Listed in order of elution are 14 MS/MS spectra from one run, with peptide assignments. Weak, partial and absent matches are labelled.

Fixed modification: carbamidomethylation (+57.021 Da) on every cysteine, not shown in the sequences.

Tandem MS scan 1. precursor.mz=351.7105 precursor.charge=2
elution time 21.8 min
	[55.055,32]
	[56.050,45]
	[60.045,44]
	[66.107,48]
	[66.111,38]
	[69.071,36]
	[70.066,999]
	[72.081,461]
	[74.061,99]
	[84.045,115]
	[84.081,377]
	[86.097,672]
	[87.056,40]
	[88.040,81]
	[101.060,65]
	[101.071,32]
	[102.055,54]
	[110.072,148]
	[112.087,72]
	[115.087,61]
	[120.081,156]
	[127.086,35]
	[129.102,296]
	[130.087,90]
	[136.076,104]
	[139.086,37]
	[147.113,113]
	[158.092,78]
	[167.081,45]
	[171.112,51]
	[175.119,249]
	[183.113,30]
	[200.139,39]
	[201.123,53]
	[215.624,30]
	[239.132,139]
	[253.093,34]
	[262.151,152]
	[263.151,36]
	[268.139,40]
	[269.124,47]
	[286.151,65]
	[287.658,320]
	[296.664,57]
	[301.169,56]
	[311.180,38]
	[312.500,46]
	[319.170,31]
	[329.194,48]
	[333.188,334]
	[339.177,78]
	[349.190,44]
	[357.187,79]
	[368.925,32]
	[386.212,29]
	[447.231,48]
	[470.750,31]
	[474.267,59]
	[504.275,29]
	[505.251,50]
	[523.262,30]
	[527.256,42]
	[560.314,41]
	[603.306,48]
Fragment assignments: none
Ranked matches: no peptide assigned

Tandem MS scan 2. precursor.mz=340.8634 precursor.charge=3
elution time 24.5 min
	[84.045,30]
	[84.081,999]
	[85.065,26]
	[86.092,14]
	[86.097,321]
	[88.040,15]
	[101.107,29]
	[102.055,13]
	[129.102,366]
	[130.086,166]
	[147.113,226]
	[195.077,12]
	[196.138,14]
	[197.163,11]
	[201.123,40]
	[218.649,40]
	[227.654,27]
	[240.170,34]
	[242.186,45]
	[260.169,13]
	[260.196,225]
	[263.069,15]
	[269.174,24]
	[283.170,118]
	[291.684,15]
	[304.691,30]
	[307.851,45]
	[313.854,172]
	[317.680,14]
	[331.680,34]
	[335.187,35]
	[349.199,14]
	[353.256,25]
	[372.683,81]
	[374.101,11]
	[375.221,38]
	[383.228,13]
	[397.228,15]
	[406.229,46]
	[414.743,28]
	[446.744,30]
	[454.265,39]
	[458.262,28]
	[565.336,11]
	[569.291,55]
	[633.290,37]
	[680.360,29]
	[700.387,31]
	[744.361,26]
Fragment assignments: none
Ranked matches: unassigned

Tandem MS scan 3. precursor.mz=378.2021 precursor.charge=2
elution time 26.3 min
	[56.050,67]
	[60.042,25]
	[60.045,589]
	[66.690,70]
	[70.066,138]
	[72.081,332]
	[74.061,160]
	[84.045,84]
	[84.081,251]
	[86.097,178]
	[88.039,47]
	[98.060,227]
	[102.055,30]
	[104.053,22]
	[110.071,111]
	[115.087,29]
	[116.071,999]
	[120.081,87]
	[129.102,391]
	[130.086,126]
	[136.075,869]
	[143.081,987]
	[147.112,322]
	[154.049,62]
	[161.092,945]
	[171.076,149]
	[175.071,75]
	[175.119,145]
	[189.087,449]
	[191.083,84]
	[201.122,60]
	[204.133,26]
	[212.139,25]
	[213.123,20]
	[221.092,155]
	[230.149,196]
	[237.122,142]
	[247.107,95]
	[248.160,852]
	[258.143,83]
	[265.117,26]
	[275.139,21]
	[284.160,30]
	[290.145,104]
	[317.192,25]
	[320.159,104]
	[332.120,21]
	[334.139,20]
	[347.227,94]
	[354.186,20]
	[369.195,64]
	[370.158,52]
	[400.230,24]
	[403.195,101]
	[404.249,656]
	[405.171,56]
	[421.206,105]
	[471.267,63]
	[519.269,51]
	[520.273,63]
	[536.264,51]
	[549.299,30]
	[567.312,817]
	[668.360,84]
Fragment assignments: 147.112: y1, 248.160: y2, 347.227: y3, 404.249: y4, 567.312: y5, 284.160: y5(2+), 668.360: y6, 189.087: b2, 129.102: y1-H2O, 130.086: y1-NH3, 230.149: y2-H2O, 549.299: y5-H2O, 171.076: b2-H2O, 334.139: b3-H2O, 60.045: a1, 161.092: a2, 369.195: precursor-H2O(2+), 201.122: internal VT, 221.092: internal YG, 237.122: internal TY-CO, 247.107: internal TY-H2O, 258.143: internal GVT, 265.117: internal TY, 320.159: internal YGV, 421.206: internal TYGV, 72.081: V immonium, 74.061: T immonium, 84.081: K-NH3 immonium, 136.075: Y immonium
Ranked matches:
  STYGVTK, probable
Organism: Mus musculus

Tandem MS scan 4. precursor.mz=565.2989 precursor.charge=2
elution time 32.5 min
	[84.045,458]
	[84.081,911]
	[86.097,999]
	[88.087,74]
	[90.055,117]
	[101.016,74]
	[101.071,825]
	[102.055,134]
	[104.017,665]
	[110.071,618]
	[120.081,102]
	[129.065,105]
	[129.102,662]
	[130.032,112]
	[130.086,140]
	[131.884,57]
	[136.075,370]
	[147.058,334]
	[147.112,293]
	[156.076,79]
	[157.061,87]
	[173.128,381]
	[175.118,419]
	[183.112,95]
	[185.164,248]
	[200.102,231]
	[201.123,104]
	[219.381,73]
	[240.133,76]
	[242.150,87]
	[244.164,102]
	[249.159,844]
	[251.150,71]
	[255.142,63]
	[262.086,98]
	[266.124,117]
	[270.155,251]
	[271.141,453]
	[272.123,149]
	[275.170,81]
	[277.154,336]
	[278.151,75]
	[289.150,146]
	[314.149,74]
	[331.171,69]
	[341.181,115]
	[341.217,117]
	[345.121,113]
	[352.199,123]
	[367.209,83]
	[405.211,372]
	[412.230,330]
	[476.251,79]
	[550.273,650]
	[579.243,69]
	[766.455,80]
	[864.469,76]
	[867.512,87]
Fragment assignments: none
Ranked matches: unidentified

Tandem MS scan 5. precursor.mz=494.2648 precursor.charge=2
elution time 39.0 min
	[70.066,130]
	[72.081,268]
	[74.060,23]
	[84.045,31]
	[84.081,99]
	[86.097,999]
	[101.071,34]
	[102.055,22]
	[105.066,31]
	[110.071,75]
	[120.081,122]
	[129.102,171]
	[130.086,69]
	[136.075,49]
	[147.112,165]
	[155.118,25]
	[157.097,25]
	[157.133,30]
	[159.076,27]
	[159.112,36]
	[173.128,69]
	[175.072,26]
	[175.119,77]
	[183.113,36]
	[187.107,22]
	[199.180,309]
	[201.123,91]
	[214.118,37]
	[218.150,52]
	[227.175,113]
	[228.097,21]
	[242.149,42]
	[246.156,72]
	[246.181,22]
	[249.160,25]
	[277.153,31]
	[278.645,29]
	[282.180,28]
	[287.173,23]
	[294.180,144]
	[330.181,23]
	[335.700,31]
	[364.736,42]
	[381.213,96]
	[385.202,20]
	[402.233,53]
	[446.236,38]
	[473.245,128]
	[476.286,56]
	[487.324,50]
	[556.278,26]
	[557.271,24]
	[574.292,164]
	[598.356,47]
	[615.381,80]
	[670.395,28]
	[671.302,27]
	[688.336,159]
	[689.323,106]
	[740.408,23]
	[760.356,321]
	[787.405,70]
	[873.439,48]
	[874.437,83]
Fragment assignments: none
Ranked matches: no confident match

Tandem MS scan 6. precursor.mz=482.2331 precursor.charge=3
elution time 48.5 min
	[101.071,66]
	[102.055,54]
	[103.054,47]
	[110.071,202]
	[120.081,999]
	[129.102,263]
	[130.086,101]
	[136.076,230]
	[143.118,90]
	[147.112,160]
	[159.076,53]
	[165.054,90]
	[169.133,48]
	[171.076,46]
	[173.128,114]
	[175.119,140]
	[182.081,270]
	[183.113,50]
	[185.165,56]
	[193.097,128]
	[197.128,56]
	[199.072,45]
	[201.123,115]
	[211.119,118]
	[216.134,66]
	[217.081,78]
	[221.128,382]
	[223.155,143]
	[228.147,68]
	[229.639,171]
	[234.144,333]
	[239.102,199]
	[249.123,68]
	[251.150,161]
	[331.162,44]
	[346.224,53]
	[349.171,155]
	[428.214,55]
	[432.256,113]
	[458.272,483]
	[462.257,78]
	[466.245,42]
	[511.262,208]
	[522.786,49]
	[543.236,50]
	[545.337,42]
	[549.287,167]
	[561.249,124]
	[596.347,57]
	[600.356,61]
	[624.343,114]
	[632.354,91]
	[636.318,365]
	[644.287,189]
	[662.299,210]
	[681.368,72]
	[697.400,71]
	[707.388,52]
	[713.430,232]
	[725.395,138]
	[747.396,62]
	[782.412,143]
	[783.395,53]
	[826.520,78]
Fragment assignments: 147.112: y1, 234.144: y2, 349.171: y3, 462.257: y4, 549.287: y5, 636.318: y6, 216.134: b2, 561.249: b5, 662.299: b6, 129.102: y1-H2O, 130.086: y1-NH3, 331.162: y3-H2O, 428.214: b4-H2O, 543.236: b5-H2O, 644.287: b6-H2O, 102.055: E immonium, 120.081: F immonium
Ranked matches:
  KSETDTFSSIDSK, confident
Organism: Mus musculus

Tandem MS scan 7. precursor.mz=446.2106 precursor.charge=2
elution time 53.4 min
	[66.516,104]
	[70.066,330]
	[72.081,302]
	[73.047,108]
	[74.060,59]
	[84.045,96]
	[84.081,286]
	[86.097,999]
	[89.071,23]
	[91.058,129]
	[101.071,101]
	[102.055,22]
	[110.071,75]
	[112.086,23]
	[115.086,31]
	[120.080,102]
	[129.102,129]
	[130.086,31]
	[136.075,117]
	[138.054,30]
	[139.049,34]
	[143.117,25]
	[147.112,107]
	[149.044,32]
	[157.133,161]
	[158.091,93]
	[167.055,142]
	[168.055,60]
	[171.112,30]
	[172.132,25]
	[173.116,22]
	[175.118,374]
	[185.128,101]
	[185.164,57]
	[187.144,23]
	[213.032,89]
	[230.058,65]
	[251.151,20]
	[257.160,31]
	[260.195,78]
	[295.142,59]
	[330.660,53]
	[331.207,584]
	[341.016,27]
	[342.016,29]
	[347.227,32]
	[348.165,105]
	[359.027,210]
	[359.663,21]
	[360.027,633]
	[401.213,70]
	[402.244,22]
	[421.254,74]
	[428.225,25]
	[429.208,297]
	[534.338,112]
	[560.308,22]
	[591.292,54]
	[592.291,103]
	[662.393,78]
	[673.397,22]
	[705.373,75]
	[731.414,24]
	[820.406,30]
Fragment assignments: none
Ranked matches: none found

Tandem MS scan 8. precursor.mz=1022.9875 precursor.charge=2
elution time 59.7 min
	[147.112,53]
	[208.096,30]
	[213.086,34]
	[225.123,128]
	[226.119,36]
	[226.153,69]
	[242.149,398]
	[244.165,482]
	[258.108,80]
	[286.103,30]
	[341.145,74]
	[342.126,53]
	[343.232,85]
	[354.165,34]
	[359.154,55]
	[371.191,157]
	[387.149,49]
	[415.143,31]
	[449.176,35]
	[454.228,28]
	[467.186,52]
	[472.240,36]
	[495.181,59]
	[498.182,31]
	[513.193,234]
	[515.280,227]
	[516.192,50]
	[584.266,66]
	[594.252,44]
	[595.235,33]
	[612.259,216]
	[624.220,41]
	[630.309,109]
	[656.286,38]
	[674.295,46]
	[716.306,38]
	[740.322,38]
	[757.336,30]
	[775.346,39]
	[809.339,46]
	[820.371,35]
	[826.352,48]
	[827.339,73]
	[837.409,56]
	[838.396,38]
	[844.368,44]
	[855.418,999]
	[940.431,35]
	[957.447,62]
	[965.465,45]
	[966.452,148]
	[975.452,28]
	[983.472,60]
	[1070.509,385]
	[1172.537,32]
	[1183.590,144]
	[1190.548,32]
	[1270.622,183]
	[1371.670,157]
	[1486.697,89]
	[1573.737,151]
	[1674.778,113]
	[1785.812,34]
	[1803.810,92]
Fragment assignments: none
Ranked matches: unknown

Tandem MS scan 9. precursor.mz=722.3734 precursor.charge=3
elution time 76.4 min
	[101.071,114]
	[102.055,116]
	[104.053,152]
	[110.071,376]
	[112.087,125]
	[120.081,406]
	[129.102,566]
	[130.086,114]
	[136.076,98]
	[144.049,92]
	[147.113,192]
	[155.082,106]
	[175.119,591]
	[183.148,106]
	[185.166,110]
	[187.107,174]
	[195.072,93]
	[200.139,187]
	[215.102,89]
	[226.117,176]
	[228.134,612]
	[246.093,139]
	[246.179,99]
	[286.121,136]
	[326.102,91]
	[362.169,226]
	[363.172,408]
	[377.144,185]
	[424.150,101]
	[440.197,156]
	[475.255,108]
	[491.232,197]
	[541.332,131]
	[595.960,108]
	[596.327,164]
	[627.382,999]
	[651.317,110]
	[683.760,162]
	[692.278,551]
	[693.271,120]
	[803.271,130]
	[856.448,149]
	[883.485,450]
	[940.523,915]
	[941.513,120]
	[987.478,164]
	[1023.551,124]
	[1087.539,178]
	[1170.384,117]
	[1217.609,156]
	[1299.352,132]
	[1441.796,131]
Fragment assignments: none
Ranked matches: unknown

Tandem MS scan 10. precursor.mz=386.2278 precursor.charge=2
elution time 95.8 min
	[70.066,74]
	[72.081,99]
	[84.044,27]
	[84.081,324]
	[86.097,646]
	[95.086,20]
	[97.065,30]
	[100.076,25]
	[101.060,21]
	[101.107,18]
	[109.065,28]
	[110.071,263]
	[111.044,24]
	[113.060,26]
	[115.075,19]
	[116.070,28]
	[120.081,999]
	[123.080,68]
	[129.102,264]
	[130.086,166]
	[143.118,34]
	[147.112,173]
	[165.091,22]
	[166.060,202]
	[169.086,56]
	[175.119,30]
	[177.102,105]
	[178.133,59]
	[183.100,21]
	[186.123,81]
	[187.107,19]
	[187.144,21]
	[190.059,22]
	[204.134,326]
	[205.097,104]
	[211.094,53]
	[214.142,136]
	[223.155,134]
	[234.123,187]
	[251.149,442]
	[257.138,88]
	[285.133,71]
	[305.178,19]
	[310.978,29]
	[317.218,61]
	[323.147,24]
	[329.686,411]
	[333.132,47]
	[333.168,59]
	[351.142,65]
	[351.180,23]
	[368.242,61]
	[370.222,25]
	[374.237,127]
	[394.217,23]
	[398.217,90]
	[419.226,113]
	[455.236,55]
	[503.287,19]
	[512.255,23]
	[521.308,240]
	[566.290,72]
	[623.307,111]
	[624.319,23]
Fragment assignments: 147.112: y1, 204.134: y2, 317.218: y3, 374.237: y4, 398.217: b4, 455.236: b5, 129.102: y1-H2O, 130.086: y1-NH3, 186.123: y2-H2O, 187.107: y2-NH3, 370.222: a4, 70.066: P immonium, 84.081: K-NH3 immonium, 86.097: L/I immonium, 101.107: K immonium
Ranked matches:
  SPRGGLGK, likely

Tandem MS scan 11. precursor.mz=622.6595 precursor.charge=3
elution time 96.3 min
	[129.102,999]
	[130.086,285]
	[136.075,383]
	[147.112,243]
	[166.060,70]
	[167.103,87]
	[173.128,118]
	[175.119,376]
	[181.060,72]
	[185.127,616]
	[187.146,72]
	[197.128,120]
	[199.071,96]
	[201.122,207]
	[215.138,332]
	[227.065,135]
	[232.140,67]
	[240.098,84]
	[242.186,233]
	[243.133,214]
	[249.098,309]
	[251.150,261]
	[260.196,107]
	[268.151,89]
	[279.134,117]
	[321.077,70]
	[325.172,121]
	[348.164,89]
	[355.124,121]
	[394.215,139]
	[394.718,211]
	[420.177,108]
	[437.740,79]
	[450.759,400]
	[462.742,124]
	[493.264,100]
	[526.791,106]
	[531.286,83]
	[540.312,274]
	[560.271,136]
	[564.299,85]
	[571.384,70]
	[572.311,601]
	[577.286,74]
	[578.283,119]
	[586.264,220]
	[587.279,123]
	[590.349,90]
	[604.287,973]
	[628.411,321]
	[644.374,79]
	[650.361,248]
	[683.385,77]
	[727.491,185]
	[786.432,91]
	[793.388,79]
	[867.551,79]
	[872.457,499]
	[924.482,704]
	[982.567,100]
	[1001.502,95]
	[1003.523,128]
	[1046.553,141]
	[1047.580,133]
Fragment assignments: none
Ranked matches: unknown

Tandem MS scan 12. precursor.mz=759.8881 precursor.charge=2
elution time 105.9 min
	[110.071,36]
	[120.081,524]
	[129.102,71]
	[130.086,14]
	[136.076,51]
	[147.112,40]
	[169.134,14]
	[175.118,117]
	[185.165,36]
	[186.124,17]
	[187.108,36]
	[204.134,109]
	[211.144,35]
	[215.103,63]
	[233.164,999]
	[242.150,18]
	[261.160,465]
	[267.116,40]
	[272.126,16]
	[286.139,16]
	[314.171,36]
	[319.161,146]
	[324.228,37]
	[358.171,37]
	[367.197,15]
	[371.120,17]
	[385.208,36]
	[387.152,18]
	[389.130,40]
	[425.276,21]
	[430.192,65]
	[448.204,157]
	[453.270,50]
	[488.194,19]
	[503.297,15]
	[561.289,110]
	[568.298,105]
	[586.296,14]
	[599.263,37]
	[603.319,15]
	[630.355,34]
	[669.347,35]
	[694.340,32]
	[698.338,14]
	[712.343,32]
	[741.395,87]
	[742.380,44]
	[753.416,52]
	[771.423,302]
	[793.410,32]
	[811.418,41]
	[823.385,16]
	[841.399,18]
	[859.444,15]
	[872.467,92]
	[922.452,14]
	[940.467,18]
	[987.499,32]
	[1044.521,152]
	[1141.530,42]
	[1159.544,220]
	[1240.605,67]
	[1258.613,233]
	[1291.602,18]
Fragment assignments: none
Ranked matches: no reliable match

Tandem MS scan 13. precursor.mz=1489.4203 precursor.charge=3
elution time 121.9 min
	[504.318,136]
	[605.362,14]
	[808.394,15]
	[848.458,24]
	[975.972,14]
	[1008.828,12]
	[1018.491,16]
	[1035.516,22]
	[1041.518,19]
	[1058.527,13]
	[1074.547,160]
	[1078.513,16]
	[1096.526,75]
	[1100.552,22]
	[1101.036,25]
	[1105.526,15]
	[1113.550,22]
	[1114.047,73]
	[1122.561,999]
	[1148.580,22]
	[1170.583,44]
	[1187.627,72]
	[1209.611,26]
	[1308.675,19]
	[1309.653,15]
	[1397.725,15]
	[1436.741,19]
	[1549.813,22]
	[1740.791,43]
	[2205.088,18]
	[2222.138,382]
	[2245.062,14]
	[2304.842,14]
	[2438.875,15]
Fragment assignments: none
Ranked matches: no peptide assigned

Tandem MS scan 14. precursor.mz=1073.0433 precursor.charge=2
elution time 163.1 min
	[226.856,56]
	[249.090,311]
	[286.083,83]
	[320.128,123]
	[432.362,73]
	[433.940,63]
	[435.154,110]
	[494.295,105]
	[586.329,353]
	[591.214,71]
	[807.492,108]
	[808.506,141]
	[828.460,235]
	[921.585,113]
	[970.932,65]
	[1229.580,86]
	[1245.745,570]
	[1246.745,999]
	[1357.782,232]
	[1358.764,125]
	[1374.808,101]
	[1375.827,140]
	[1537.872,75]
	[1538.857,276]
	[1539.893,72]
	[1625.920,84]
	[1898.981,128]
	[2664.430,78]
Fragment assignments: 494.295: y4, 807.492: y7, 1245.745: y11, 249.090: b2, 320.128: b3, 435.154: b4, 591.214: b6-H2O
Ranked matches:
  TM[Oxidation]ADSSYQPEVISILSFLK, probable
Organism: Mus musculus

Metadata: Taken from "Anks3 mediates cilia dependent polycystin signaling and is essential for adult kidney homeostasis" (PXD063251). Organism(s): Mus musculus. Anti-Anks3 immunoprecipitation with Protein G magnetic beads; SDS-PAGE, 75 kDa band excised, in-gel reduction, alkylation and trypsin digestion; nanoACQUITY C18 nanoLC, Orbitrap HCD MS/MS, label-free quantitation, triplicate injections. Conditions of this sample: strain: Pkd1 flox/flox; Pax8rtTA; TetOCre; material: primary kidney cell culture; extract: anti-Anks3 immunoprecipitate, 75 kDa gel band. Digested with trypsin. The data come from Q Exactive Plus.